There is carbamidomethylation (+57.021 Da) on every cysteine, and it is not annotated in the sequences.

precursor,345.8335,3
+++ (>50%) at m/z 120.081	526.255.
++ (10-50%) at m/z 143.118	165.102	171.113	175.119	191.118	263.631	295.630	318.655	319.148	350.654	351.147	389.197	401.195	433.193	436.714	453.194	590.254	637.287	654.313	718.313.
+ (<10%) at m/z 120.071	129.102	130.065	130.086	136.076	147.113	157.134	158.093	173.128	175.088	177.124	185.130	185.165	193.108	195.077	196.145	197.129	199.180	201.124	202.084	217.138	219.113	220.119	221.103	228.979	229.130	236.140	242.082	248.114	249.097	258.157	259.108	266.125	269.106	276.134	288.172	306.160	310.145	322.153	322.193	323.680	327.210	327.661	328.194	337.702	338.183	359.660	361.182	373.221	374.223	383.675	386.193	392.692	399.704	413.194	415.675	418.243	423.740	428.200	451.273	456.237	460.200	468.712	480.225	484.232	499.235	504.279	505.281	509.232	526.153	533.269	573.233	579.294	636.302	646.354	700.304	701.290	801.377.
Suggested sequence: VAFQHM[+15.9949]MR
Est. probability: 70%
Other contenders: VAFQHMM[+15.9949]R (prob. 30%)
Identified fragments (first sequence): 120.081 imm. F, 143.118 a2, 158.093 y1-NH3, 171.113 b2, 175.119 y1, 263.631 y4-CH4SO 2+, 295.630 y4 2+, 306.160 y2, 327.661 y5-CH4SO 2+, 351.147 y5-NH3 2+, 359.660 y5 2+, 389.197 y3-CH4SO, 401.195 y6-CH4SO 2+, 413.194 int FQH, 433.193 y6 2+, 436.714 y7-CH4SO 2+, 453.194 y3, 460.200 y7-NH3 2+, 468.712 y7 2+, 484.232 int AFQH, 526.255 y4-CH4SO, 573.233 y4-NH3, 590.254 y4, 654.313 y5-CH4SO, 701.290 y5-NH3, 718.313 y5, 801.377 y6-CH4SO

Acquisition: The peptides come from proteins digested with trypsin. Mass spectrometer Orbitrap Exploris 480, fragmentation HCD.